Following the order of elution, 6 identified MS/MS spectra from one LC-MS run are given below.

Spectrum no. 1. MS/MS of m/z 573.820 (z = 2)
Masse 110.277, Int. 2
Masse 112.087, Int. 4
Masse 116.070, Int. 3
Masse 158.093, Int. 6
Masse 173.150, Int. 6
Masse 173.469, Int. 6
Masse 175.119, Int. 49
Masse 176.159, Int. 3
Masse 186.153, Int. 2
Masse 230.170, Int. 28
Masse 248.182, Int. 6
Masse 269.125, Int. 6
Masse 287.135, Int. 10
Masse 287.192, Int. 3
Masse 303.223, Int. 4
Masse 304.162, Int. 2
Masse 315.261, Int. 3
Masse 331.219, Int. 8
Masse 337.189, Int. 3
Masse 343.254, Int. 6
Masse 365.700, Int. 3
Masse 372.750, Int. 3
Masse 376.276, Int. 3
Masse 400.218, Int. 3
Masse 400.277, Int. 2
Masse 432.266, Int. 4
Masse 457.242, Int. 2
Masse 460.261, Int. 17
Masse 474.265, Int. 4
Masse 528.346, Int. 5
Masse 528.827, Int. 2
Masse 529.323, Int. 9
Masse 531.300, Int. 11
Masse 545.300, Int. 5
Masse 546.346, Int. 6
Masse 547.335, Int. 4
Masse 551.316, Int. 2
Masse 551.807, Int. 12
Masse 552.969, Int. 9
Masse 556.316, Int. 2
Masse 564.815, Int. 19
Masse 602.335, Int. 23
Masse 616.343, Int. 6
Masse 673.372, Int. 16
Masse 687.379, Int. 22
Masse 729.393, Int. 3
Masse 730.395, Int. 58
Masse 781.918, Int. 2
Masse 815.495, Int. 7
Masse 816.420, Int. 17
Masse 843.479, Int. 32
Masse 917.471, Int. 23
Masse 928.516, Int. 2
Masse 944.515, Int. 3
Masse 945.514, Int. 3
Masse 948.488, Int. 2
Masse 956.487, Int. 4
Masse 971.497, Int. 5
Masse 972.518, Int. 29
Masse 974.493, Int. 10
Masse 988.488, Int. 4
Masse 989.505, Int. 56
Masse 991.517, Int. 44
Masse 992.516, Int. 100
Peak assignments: 175.119 [y1 +R], 304.162 [y2 +E], 474.265 [y4 +GL], 545.300 [y5 +A], 616.343 [y6 +A], 687.379 [y7 +A], 816.420 [y8 +E], 331.219 [b1 +(+229.16)-T], 460.261 [b2 +E], 531.300 [b3 +A], 602.335 [b4 +A], 673.372 [b5 +A], 730.395 [b6 +G], 843.479 [b7 +L], 972.518 [b8 +E], 158.093 [y1-NH3], 287.135 [y2-NH3], 400.218 [y3-NH3], 457.242 [y4-NH3], 303.223 [a1], 432.266 [a2], 564.815 [parent-H2O²⁺], 112.087 [imm. R-NH3], 230.170 [tag ion]
Peptide candidates:
  (+229.16)-TEAAAGLER, probability 99%
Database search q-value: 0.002
Precursor neutral mass: 1145.625 Da

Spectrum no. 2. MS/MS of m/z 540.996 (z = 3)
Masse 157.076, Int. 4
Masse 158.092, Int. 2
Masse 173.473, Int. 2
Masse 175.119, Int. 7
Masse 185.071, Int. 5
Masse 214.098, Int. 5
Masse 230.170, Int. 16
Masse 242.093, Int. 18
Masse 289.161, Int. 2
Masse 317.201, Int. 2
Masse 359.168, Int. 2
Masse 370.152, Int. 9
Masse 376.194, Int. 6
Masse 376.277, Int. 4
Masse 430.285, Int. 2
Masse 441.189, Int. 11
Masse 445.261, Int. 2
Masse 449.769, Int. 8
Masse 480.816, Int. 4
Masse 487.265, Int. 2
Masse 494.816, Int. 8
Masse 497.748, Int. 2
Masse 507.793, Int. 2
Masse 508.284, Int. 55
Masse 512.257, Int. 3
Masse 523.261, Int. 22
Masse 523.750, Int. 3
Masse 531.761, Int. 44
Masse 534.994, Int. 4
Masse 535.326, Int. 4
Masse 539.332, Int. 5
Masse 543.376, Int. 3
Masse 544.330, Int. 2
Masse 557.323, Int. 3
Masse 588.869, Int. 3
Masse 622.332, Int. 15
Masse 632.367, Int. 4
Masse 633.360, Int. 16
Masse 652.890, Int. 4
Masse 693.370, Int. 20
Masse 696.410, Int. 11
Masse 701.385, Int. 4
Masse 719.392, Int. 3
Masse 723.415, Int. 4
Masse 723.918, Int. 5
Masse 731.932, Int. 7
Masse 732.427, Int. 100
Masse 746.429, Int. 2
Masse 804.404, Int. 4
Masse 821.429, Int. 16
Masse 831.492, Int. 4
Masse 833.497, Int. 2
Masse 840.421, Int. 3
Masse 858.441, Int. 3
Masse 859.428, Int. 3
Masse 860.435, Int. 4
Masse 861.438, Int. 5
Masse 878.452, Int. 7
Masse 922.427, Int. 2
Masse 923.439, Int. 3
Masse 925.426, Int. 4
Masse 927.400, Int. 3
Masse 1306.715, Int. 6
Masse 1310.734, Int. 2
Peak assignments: 376.277 [y1 +K(+229.16)], 633.360 [y3 +PC(+57.02)], 539.332 [y5²⁺ +SK(+229.16)], 588.869 [y6²⁺ +V], 652.890 [y7²⁺ +Q], 317.201 [b1 +(+229.16)-S], 445.261 [b2 +Q], 544.330 [b3 +V], 494.816 [b5²⁺ +SK(+229.16)], 534.994 [parent-H2O³⁺], 535.326 [parent-NH3³⁺], 230.170 [tag ion]
Peptide candidates:
  (+229.16)-SQVSK(+229.16)PC(+57.02)K(+229.16), probability 90%
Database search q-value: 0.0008
Precursor neutral mass: 1619.966 Da

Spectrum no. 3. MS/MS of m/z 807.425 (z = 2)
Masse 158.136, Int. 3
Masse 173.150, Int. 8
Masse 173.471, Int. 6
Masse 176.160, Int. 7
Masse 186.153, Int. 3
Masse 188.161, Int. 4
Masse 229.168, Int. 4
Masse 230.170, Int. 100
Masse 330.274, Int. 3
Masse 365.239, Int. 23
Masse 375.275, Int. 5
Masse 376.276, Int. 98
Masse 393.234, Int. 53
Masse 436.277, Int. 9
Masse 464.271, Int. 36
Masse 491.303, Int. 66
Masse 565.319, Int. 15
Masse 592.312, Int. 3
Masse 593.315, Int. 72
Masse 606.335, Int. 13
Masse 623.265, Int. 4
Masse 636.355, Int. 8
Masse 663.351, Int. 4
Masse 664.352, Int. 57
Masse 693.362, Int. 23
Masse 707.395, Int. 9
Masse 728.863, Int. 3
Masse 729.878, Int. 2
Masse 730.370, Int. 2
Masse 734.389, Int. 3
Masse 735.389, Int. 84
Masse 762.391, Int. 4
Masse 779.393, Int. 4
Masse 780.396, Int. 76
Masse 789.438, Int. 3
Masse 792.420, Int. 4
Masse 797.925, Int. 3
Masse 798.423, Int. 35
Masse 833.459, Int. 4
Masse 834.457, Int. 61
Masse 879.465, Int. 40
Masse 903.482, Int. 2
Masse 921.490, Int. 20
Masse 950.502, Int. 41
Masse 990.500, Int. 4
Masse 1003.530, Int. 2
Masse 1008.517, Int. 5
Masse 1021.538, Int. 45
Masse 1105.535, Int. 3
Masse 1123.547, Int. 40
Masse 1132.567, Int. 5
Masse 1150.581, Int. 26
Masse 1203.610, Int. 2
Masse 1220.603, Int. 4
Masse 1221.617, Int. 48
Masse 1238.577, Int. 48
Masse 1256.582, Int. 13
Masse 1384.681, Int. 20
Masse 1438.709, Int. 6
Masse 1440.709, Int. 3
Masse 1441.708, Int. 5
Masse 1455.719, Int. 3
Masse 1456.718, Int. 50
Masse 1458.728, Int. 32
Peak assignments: 376.276 [y1 +K(+229.16)], 491.303 [y2 +D], 606.335 [y3 +D], 693.362 [y4 +S], 780.396 [y5 +S], 879.465 [y6 +V], 950.502 [y7 +A], 1021.538 [y8 +A], 1150.581 [y9 +E], 1221.617 [y10 +A], 393.234 [b1 +(+229.16)-Y], 464.271 [b2 +A], 593.315 [b3 +E], 664.352 [b4 +A], 735.389 [b5 +A], 834.457 [b6 +V], 921.490 [b7 +S], 1008.517 [b8 +S], 1123.547 [b9 +D], 1238.577 [b10 +D], 762.391 [y5-H2O], 1003.530 [y8-H2O], 1132.567 [y9-H2O], 1203.610 [y10-H2O], 903.482 [b7-H2O], 1105.535 [b9-H2O], 365.239 [a1], 436.277 [a2], 565.319 [a3], 636.355 [a4], 707.395 [a5], 798.423 [parent-H2O²⁺], 230.170 [tag ion]
Peptide candidates:
  (+229.16)-YAEAAVSSDDK(+229.16), probability 99%
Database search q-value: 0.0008
Precursor neutral mass: 1612.835 Da

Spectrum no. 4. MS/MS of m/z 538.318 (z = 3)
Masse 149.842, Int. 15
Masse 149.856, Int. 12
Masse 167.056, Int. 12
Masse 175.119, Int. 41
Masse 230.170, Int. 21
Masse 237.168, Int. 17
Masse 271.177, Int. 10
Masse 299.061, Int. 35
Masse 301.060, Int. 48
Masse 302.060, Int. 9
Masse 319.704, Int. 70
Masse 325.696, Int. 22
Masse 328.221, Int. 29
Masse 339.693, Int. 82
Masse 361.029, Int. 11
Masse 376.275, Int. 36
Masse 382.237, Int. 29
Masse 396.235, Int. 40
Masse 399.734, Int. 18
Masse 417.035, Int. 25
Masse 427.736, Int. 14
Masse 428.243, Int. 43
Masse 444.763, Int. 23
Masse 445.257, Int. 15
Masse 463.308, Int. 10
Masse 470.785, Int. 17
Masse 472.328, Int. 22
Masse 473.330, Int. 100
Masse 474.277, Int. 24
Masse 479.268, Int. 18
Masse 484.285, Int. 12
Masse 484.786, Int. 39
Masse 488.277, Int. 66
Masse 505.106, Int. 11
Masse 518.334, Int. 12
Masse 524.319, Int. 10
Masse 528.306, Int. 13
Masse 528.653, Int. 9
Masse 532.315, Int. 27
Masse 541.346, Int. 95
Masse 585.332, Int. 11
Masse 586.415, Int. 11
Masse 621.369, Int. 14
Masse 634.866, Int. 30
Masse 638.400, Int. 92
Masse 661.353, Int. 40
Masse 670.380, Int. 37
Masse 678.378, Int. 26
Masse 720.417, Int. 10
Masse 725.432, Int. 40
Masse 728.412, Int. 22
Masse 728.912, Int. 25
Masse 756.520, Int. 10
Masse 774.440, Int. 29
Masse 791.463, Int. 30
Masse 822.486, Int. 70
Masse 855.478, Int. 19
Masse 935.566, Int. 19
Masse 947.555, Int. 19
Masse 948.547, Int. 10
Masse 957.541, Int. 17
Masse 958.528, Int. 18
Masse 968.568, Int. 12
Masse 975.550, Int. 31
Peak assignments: 175.119 [y1 +R], 541.346 [y5], 271.177 [y5²⁺], 638.400 [y6 +P], 319.704 [y6²⁺], 725.432 [y7 +S], 822.486 [y8 +P], 935.566 [y9 +L], 678.378 [b3 +(+229.16)-RYE], 339.693 [b3²⁺], 791.463 [b4 +L], 396.235 [b4²⁺], 444.763 [b5²⁺ +P], 975.550 [b6 +S], 488.277 [b6²⁺], 585.332 [b8²⁺ +PP], 634.866 [b9²⁺ +V], 670.380 [b10²⁺ +A], 524.319 [y5-NH3], 621.369 [y6-NH3], 661.353 [b3-NH3], 774.440 [b4-NH3], 957.541 [b6-H2O], 958.528 [b6-NH3], 479.268 [b6-H2O²⁺], 947.555 [a6], 532.315 [parent-H2O³⁺], 230.170 [tag ion]
Peptide candidates:
  (+229.16)-RYELPSPPVAVR, probability 99%
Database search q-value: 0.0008
Precursor neutral mass: 1611.932 Da

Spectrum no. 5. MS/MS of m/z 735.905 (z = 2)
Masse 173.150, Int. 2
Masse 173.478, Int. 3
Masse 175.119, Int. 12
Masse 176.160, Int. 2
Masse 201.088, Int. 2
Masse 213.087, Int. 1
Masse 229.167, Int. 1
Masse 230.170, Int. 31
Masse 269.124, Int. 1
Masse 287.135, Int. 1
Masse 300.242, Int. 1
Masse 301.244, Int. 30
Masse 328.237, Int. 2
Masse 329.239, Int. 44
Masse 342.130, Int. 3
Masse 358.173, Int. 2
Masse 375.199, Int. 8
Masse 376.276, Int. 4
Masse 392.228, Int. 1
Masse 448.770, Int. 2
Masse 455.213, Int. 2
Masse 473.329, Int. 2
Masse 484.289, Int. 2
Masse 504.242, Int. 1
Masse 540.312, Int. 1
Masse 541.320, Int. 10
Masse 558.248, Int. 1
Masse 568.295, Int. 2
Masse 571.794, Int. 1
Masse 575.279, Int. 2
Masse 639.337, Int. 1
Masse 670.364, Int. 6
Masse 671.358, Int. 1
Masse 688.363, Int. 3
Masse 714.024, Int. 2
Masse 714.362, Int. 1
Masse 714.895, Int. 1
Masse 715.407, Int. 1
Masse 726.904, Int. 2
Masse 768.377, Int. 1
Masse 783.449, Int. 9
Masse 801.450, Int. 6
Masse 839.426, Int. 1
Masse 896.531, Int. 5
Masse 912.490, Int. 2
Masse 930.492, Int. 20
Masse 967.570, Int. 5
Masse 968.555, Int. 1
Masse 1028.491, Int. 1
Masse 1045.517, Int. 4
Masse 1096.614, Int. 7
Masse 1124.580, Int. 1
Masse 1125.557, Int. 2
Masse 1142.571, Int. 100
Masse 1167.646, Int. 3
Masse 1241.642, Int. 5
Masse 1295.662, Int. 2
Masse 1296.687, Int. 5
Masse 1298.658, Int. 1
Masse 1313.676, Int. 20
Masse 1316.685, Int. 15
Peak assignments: 175.119 [y1 +R], 375.199 [y3 +AE], 504.242 [y4 +E], 575.279 [y5 +A], 688.363 [y6 +L], 801.450 [y7 +L], 930.492 [y8 +E], 1045.517 [y9 +D], 1142.571 [y10 +P], 571.794 [y10²⁺], 329.239 [b1 +(+229.16)-V], 541.320 [b3 +PD], 670.364 [b4 +E], 783.449 [b5 +L], 896.531 [b6 +L], 967.570 [b7 +A], 1096.614 [b8 +E], 1167.646 [b9 +A], 1296.687 [b10 +E], 287.135 [y2-NH3], 358.173 [y3-NH3], 558.248 [y5-NH3], 1028.491 [y9-NH3], 301.244 [a1], 726.904 [parent-H2O²⁺], 201.088 [AE internal], 213.087 [PD internal], 342.130 [PDE internal], 455.213 [PDEL internal], 568.295 [PDELL internal], 639.337 [PDELLA internal], 230.170 [tag ion]
Peptide candidates:
  (+229.16)-VPDELLAEAER, probability 99%
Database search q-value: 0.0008
Precursor neutral mass: 1469.795 Da

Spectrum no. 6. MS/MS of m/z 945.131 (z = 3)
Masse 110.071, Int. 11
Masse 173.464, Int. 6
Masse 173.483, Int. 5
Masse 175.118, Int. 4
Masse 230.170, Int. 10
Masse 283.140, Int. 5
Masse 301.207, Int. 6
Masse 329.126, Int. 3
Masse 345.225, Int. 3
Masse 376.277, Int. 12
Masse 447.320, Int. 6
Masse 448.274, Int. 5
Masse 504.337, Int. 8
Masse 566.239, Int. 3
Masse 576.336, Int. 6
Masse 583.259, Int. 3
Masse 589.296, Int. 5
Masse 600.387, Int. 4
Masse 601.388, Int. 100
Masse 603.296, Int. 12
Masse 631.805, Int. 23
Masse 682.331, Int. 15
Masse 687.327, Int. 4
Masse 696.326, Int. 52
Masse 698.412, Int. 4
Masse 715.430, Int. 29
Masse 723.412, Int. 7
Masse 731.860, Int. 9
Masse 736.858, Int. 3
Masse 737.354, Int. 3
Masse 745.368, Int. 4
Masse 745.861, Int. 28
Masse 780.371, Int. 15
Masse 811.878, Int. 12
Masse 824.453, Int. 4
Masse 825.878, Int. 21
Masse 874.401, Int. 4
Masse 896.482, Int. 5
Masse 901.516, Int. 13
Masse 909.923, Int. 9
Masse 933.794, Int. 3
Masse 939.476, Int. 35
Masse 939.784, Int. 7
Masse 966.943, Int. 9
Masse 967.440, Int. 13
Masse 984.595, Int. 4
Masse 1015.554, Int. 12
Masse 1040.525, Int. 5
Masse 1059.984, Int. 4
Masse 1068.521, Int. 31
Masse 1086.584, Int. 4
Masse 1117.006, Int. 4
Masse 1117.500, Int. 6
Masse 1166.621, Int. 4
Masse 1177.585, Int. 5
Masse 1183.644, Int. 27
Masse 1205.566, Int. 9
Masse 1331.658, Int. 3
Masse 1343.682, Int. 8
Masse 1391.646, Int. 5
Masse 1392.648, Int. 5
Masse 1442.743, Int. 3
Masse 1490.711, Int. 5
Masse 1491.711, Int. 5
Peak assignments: 376.277 [y1 +K(+229.16)], 504.337 [y3 +GA], 601.388 [y4 +P], 715.430 [y5 +N], 901.516 [y6 +W], 1015.554 [y7 +N], 1086.584 [y8 +A], 1183.644 [y9 +P], 1343.682 [y10 +C(+57.02)], 1442.743 [y11 +V], 301.207 [b1 +(+229.16)-A], 448.274 [b2 +F], 576.336 [b3 +Q], 723.412 [b4 +F], 824.453 [b5 +T], 939.476 [b6 +D], 1068.521 [b7 +E], 603.296 [b8²⁺ +H], 631.805 [b9²⁺ +G], 1391.646 [b10 +E], 696.326 [b10²⁺], 1490.711 [b11 +V], 745.861 [b11²⁺], 825.878 [b12²⁺ +C(+57.02)], 874.401 [b13²⁺ +P], 909.923 [b14²⁺ +A], 966.943 [b15²⁺ +N], 1059.984 [b16²⁺ +W], 1117.006 [b17²⁺ +N], 698.412 [y5-NH3], 1166.621 [y9-NH3], 687.327 [b10-H2O²⁺], 736.858 [b11-H2O²⁺], 737.354 [b11-NH3²⁺], 1040.525 [a7], 283.140 [PAN internal], 329.126 [C(+57.02)PA internal], 110.071 [imm. H], 230.170 [tag ion], 967.440 [b15²⁺ M+1], 1117.500 [b17²⁺ M+1], 1392.648 [b10 M+1], 1491.711 [b11 M+1]
Peptide candidates:
  (+229.16)-AFQFTDEHGEVC(+57.02)PANWNPGAK(+229.16), probability 99%
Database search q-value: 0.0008
Precursor neutral mass: 2832.371 Da

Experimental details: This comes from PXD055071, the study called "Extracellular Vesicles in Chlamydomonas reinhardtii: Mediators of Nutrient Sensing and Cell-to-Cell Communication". The analysed material came from Chlamydomonas reinhardtii. Experimental condition: material: extracellular vesicles from culture medium. Enzyme: trypsin. Data were collected with HCD fragmentation on Orbitrap Fusion.